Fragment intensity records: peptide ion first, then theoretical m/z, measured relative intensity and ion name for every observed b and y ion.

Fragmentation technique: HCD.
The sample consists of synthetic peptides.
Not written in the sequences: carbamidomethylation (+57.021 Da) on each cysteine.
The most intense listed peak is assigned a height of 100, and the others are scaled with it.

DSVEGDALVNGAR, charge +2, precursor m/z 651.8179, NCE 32
175.119 7 y1
203.066 18 b2
246.156 1 y2
302.135 9 b3
303.178 8 y3
417.220 24 y4
431.177 4 b4
488.199 1 b5
516.289 37 y5
550.788 1 y11 2+
603.226 1 b6
629.373 29 y6
674.263 2 b7
700.410 46 y7
787.347 1 b8
815.437 21 y8
872.458 100 y9
1001.501 80 y10
1100.569 5 y11

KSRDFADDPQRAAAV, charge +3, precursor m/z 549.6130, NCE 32
118.086 52 y1
189.123 38 y2
244.135 4 b4 2+
260.160 1 y3
317.669 3 b5 2+
353.188 17 b6 2+
356.709 61 y7 2+
372.235 2 b3
410.701 32 b7 2+
414.222 1 y8 2+
468.215 81 b8 2+
516.741 3 b9 2+
580.770 2 b10 2+
615.357 18 y6
634.331 3 b5
658.821 7 b11 2+
694.339 13 b12 2+
705.368 8 b6
712.410 100 y7
716.352 13 y13 2+
729.858 63 b13 2+
759.868 15 y14 2+
765.376 75 b14 2+
820.395 16 b7
827.437 11 y8
935.422 40 b8
942.464 7 y9
1013.501 1 y10
1160.569 1 y11

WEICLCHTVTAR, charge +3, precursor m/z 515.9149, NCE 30
175.119 23 y1
246.156 3 y2
316.129 29 b2
342.693 11 y6 2+
347.204 16 y3
422.708 14 y7 2+
429.213 4 b3
446.272 21 y4
479.250 19 y8 2+
547.320 43 y5
559.266 87 y9 2+
615.808 100 y10 2+
680.329 64 y11 2+
684.379 43 y6
844.409 36 y7
957.493 25 y8
1117.524 11 y9

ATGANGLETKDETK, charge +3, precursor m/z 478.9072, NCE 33
147.113 34 y1
173.092 51 b2
248.160 53 y2
361.190 6 y6 2+
377.203 12 y3
482.253 10 y8 2+
492.230 16 y4
510.764 37 y9 2+
567.786 54 y10 2+
603.304 32 y11 2+
620.325 13 y5
631.815 100 y12 2+
682.339 25 y13 2+
721.373 31 y6
850.415 54 y7
963.499 12 y8
1020.521 28 y9
1134.564 11 y10

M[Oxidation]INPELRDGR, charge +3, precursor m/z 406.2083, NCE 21
175.119 1 y1
232.140 9 y2
252.138 3 y4 2+
261.127 10 b2
308.680 23 y5 2+
347.167 2 y3
373.201 3 y6 2+
375.170 5 b3
421.728 50 y7 2+
478.749 100 y8 2+
535.291 20 y9 2+
601.265 1 b5

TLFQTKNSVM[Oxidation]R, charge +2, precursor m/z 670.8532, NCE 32
175.119 16 y1
215.139 89 b2
322.154 4 y2
362.207 21 b3
375.700 2 y6 2+
421.223 3 y3
426.224 10 y7 2+
490.253 17 y8 2+
490.266 17 b4
508.255 13 y4
563.787 100 y9 2+
591.314 7 b5
620.329 17 y10 2+
622.298 40 y5
719.409 2 b6
750.393 34 y6
833.452 10 b7
851.440 67 y7
920.484 2 b8
979.499 39 y8
1019.552 2 b9
1126.567 37 y9

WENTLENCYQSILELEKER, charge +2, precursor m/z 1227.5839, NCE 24
175.119 69 y1
432.257 81 y3
531.220 32 b4
561.299 57 y4
644.304 37 b5
674.383 76 y5
803.426 84 y6
887.389 42 b7
916.510 60 y7
1070.023 100 y17 2+
1116.626 53 y9
1244.684 61 y10
1567.778 39 y12
1681.821 67 y13
1810.864 47 y14
1923.948 38 y15

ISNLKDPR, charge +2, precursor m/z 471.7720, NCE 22
175.119 1 y1
201.123 1 b2
272.172 100 y2
315.166 1 b3
371.714 1 y6 2+
387.199 1 y3
415.230 1 y7 2+
428.250 2 b4
515.294 1 y4
556.345 2 b5
628.378 1 y5
671.372 85 b6
742.421 1 y6

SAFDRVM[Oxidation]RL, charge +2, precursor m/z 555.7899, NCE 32
132.102 11 y1
159.076 54 b2
288.203 15 y2
306.145 7 b3
345.708 100 y5 2+
403.221 5 y6 2+
421.172 5 b4
435.238 10 y3
476.755 9 y7 2+
490.243 50 b8 2+
512.274 4 y8 2+
534.307 20 y4
577.273 27 b5
676.341 18 b6
823.377 19 b7

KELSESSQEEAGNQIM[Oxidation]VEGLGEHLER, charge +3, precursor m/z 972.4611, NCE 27
175.119 19 y1
258.145 4 b2
304.162 15 y2
370.688 4 y6 2+
371.229 18 b3
417.246 16 y3
427.230 5 y7 2+
455.741 17 y8 2+
458.261 6 b4
520.262 6 y9 2+
554.305 32 y4
569.796 9 y10 2+
574.259 7 b10 2+
587.304 18 b5
609.778 9 b11 2+
638.289 4 b12 2+
643.314 19 y11 2+
674.336 9 b6
683.347 8 y5
695.310 22 b13 2+
699.856 19 y12 2+
740.369 74 y6
759.339 71 b14 2+
761.368 11 b7
763.885 7 y13 2+
815.881 28 b15 2+
820.907 4 y14 2+
849.417 19 y15 2+
853.453 25 y7
884.936 13 y16 2+
889.426 23 b8
910.474 100 y8
949.457 13 y17 2+
1003.455 6 b18 2+
1013.979 7 y18 2+
1018.469 23 b9
1039.517 87 y9
1121.524 7 y20 2+
1138.585 70 y10
1147.511 34 b10
1165.040 9 y21 2+
1218.548 32 b11
1250.069 5 b23 2+
1273.077 14 y23 2+
1275.570 12 b12
1285.620 73 y11
1329.619 15 y24 2+
1371.132 9 b25 2+
1389.613 20 b13
1394.141 8 y25 2+
1398.705 22 y12
1517.671 20 b14
1526.763 4 y13
1630.755 8 b15

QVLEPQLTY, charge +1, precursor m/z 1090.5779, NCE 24
228.134 1 b2
283.129 1 y2
341.218 1 b3
396.213 1 y3
470.261 8 b4
524.271 1 y4
567.314 2 b5
621.324 100 y5
695.372 6 b6
750.367 8 y6
808.456 16 b7
863.451 6 y7
909.504 14 b8
962.519 1 y8

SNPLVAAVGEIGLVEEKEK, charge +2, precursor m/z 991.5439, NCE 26
299.135 18 b3
412.219 39 b4
511.287 19 b5
582.325 23 b6
653.362 35 b7
662.336 15 y5
752.430 26 b8
761.404 15 y6
891.006 87 y17 2+
931.509 27 y8
1044.594 18 y9
1051.578 14 b11
1173.636 15 y10
1230.658 100 y11
1329.726 43 y12
1400.763 49 y13
1471.800 99 y14
1570.869 31 y15

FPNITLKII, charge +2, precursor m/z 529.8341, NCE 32
132.102 32 y1
245.128 28 b2
245.186 55 y2
359.171 29 b3
373.281 23 y3
407.745 4 b7 2+
456.300 100 y8 2+
464.287 19 b8 2+
472.255 22 b4
486.365 10 y4
573.303 17 b5
587.413 27 y5
686.387 34 b6
700.497 14 y6
814.482 58 b7
911.592 11 y8
927.566 12 b8

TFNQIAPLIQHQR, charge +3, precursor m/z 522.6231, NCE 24
175.119 5 y1
249.123 29 b2
303.178 2 y2
363.166 4 b3
446.262 28 y7 2+
481.780 57 y8 2+
491.225 7 b4
538.322 44 y9 2+
568.295 7 y4
602.352 18 y10 2+
604.309 2 b5
659.373 100 y11 2+
675.346 5 b6
681.379 4 y5
732.907 5 y12 2+
891.516 26 y7
962.553 13 y8
1075.637 5 y9